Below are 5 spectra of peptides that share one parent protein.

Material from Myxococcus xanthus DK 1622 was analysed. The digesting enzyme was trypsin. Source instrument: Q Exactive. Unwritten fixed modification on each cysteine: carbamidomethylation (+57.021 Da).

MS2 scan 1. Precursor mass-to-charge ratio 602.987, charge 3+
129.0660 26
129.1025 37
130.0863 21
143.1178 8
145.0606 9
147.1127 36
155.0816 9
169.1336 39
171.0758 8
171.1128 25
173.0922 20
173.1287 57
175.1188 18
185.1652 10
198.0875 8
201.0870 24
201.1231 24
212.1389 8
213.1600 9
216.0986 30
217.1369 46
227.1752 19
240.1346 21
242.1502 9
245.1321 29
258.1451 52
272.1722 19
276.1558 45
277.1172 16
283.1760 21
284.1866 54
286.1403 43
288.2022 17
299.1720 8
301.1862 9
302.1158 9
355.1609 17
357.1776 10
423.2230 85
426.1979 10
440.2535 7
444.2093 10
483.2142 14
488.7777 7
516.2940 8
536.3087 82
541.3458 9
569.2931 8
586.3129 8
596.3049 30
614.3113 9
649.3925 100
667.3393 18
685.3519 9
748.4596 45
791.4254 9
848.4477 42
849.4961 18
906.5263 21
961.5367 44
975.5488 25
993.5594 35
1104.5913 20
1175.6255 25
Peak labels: 147.1127 [y1] | 276.1558 [y2] | 423.2230 [y3] | 536.3087 [y4] | 649.3925 [y5] | 748.4596 [y6] | 906.5263 [y8] | 993.5594 [y9] | 129.0660 [b2] | 216.0986 [b3] | 444.2093 [b5] | 614.3113 [b7] | 685.3519 [b8] | 129.1025 [y1-H2O] | 130.0863 [y1-NH3] | 258.1451 [y2-H2O] | 975.5488 [y9-H2O] | 1104.5913 [y10-H2O] | 1175.6255 [y11-H2O] | 198.0875 [b3-H2O] | 426.1979 [b5-H2O] | 596.3049 [b7-H2O] | 667.3393 [b8-H2O] | 143.1178 [internal GL-CO] | 145.0606 [internal GS] | 171.1128 [internal GL] | 173.0922 [internal AE-CO] | 173.1287 [internal SL-CO] | 185.1652 [internal VL-CO] | 201.0870 [internal AE] | 201.1231 [internal SL] | 213.1600 [internal VL] | 227.1752 [internal LL] | 242.1502 [internal GLA] | 277.1172 [internal FE] | 286.1403 [internal LDG] | 357.1776 [internal DGLA]
Possible peptides:
* AGSLDGLAESGTVLLFEK, probability 99%

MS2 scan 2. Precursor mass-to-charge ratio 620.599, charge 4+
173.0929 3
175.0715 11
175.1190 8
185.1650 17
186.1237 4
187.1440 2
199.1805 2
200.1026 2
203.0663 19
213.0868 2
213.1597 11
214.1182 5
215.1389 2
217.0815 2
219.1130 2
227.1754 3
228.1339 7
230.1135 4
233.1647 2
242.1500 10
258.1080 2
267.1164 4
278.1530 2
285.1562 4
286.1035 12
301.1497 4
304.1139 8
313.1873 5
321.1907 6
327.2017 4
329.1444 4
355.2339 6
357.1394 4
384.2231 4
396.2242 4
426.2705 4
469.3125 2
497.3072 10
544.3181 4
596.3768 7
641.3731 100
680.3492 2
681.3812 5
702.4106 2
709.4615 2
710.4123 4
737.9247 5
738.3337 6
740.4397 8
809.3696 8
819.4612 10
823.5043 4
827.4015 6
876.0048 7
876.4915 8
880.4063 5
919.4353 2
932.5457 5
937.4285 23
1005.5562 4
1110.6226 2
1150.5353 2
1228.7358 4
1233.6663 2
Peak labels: 175.1190 [y1] | 544.3181 [y5] | 641.3731 [y6] | 321.1907 [y6++] | 740.4397 [y7] | 1005.5562 [y9] | 1233.6663 [y11] | 819.4612 [y14++] | 876.0048 [y15++] | 932.5457 [y16++] | 702.4106 [y19+++] | 203.0663 [b2] | 304.1139 [b3] | 286.1035 [b3-H2O] | 357.1394 [b4-H2O] | 175.0715 [a2] | 173.0929 [internal TA] | 199.1805 [internal LL-CO] | 200.1026 [internal QA] | 217.0815 [internal DT] | 227.1754 [internal LL] | 228.1339 [internal VQ] | 230.1135 [internal TAG] | 242.1500 [internal IQ] | 301.1497 [internal TAGA] | 313.1873 [internal AGAL] | 355.2339 [internal GALL] | 396.2242 [internal PAVQ]
Possible peptides:
* SDTAGALLLYLKDIQHVPAVQAR, probability 99%
Further peaks fit a co-eluting peptide: LVGGVAVINVGAATETEMK (3+), giving 213.1597 [b2] | 278.1530 [y2] | 327.2017 [b4] | 426.2705 [b5] | 497.3072 [b6] | 596.3768 [b7] | 709.4615 [b8] | 738.3337 [y6] | 809.3696 [y7] | 823.5043 [b9] | 880.4063 [y8] | 937.4285 [y9] | 1150.5353 [y11]

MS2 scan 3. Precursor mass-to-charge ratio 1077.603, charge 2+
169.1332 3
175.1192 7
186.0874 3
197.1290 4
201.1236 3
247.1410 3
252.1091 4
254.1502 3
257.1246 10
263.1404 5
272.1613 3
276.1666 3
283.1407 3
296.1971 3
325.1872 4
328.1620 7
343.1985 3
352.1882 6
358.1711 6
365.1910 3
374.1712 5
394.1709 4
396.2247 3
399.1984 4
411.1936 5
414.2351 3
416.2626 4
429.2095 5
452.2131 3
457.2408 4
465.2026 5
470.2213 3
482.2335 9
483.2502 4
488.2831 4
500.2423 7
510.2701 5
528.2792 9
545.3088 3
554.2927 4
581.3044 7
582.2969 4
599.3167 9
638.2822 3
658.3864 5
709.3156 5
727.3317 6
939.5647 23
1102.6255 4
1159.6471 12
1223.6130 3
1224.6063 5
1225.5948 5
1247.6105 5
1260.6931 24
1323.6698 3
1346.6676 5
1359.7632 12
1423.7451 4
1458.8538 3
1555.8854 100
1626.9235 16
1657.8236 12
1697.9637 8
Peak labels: 175.1192 [y1] | 416.2626 [y3] | 545.3088 [y4] | 658.3864 [y5] | 939.5647 [y8] | 1102.6255 [y9] | 1159.6471 [y10] | 1260.6931 [y11] | 1359.7632 [y12] | 1555.8854 [y14] | 1626.9235 [y15] | 1697.9637 [y16] | 201.1236 [b2] | 272.1613 [b3] | 457.2408 [b5] | 528.2792 [b6] | 599.3167 [b7] | 254.1502 [b3-H2O] | 510.2701 [b6-H2O] | 581.3044 [b7-H2O] | 169.1332 [internal PV-CO] | 186.0874 [internal GQ] | 197.1290 [internal PV] | 257.1246 [internal AGQ] | 296.1971 [internal PVV] | 328.1620 [internal AGQA] | 358.1711 [internal TAGQ]
Possible peptides:
* VTAGQAAPVVTGYPAILEQIR, probability 99%

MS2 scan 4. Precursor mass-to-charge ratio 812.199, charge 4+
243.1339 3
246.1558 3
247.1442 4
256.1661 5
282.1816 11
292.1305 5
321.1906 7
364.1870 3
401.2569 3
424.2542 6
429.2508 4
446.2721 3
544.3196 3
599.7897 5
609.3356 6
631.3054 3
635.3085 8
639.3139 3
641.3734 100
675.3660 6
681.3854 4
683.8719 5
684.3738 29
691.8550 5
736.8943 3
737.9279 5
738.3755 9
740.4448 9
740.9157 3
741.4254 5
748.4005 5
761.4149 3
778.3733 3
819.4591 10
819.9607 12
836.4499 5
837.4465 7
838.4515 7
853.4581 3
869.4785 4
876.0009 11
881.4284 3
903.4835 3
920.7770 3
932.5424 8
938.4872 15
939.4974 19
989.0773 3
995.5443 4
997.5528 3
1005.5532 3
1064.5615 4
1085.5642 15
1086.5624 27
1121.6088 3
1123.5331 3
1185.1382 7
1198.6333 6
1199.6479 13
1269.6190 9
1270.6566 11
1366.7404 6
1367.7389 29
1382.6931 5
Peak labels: 246.1558 [y2] | 544.3196 [y5] | 641.3734 [y6] | 321.1906 [y6++] | 740.4448 [y7] | 1005.5532 [y9] | 681.3854 [y12++] | 737.9279 [y13++] | 819.4591 [y14++] | 876.0009 [y15++] | 932.5424 [y16++] | 989.0773 [y17++] | 364.1870 [b3] | 639.3139 [b5] | 599.7897 [b11++] | 1269.6190 [b12] | 635.3085 [b12++] | 1382.6931 [b13] | 691.8550 [b13++] | 1064.5615 [b19++] | 1185.1382 [b21++] | 1123.5331 [b10-H2O] | 292.1305 [internal YQ] | 819.9607 [y14++ iso1]
Possible peptides:
* SLYQFKSDTAGALLLYLKDIQHVPAVQAR, probability 99%
Further peaks fit a co-eluting peptide: AALPALFTVEYSLAR (2+), giving 256.1661 [b3] | 424.2542 [b5] | 446.2721 [y4] | 609.3356 [y5] | 738.3755 [y6] | 837.4465 [y7] | 938.4872 [y8] | 1085.5642 [y9] | 1366.7404 [y12]

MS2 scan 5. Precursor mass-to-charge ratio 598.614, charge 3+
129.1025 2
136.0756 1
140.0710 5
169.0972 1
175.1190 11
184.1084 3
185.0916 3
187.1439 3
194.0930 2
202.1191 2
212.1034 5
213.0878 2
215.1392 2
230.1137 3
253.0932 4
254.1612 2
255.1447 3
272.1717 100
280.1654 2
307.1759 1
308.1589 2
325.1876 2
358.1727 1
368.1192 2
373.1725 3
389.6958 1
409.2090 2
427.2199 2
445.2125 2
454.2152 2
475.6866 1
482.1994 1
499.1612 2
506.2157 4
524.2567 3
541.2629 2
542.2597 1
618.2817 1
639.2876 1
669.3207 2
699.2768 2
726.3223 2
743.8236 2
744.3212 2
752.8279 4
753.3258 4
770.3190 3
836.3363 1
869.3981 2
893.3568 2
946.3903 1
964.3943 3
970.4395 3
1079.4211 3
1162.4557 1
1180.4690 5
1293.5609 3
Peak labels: 175.1190 [y1] | 272.1717 [y2] | 524.2567 [y4] | 639.2876 [y5] | 770.3190 [y6] | 869.3981 [y7] | 970.4395 [y8] | 618.2817 [y11++] | 726.3223 [y13++] | 230.1137 [b2] | 254.1612 [y2-H2O] | 255.1447 [y2-NH3] | 212.1034 [b2-H2O] | 213.0878 [b2-NH3] | 325.1876 [b3-H2O] | 427.2199 [b4-NH3] | 541.2629 [b5-H2O] | 669.3207 [b7-H2O] | 454.2152 [b9-H2O++] | 752.8279 [b14-H2O++] | 753.3258 [b14-NH3++] | 202.1191 [a2] | 187.1439 [internal TL-CO] | 215.1392 [internal TL] | 253.0932 [internal DH] | 368.1192 [internal DHD] | 499.1612 [internal MDHD]
Possible peptides:
* QTLTDAGHTVMDHDPR, probability 99%

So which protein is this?
ABC3 transporter permease C-terminal domain-containing protein (MXAN_2428, Q1D9M5).

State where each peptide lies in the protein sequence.
VTAGQAAPVVTGYPAILEQIR (67-87), AGSLDGLAESGTVLLFEK (136-153), SLYQFKSDTAGALLLYLKDIQHVPAVQAR (208-236), SDTAGALLLYLKDIQHVPAVQAR (214-236), QTLTDAGHTVMDHDPR (239-254).

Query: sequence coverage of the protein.
They account for 84 of the protein's 433 residues (19%).